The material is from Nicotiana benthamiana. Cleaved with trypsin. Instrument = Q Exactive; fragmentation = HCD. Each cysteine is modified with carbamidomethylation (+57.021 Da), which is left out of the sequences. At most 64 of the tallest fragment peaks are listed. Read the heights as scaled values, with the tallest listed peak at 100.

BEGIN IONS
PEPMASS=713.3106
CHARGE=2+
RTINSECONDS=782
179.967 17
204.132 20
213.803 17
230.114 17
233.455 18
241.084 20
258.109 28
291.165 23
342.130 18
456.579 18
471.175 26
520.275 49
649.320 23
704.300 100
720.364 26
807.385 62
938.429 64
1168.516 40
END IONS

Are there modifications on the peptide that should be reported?
No.

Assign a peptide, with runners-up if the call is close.
QETEMSAEGTASGK
P(correct): 99%

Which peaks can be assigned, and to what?
y2 = 204.132, y3 = 291.165, y6 = 520.275, y7 = 649.320, y8 = 720.364, y9 = 807.385, y10 = 938.429, y12 = 1168.516, b2 = 258.109, b2-NH3 = 241.084, b3-NH3 = 342.130, b4-NH3 = 471.175, a2 = 230.114, parent-H2O++ = 704.300

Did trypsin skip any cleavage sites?
No missed cleavages.

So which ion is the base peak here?
That peak, m/z 704.300, is parent-H2O++: the whole peptide after loss of water.

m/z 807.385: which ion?
For m/z 807.385, the assignment is y9: the last 9 residues (SAEGTASGK), charge 1+.

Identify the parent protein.
Heterotrimeric G protein beta 1 subunit (C5MTW1), residues 278 to 291.